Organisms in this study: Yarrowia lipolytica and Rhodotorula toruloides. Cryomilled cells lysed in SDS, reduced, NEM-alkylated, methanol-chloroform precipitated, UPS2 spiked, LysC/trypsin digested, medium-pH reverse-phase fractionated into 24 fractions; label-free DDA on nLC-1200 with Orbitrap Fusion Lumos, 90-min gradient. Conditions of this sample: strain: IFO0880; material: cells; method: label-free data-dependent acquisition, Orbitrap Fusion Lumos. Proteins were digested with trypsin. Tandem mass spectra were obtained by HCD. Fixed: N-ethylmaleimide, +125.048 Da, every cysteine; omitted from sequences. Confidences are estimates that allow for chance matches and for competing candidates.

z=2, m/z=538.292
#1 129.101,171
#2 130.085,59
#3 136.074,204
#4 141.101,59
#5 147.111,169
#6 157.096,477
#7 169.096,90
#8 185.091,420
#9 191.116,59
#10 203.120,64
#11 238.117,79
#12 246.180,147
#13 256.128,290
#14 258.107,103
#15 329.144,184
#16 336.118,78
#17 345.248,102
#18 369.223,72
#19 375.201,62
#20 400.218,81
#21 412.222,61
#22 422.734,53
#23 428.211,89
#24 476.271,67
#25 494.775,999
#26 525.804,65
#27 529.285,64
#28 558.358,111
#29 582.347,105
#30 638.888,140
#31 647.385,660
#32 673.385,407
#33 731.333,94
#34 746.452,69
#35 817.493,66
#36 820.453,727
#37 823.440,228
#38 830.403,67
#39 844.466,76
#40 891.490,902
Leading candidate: SPAFDNVVVK, 0.99
PTMs: none; Bonds covered: 8 of 9; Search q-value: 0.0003; Precursor neutral mass: 1074.569 Da
Labelled peaks: y1-H2O (129.101) | y1-NH3 (130.085) | internal PA-CO (141.101) | y1 (147.111) | a2 (157.096) | internal PA (169.096) | b2 (185.091) | b3-H2O (238.117) | y2 (246.180) | b3 (256.128) | internal DNV (329.144) | y3 (345.248) | internal DNVV (428.211) | y9++ (494.775) | precursor-H2O++ (529.285) | y5 (558.358) | y6 (673.385) | b7 (731.333) | y7 (820.453) | b8 (830.403) | y8 (891.490)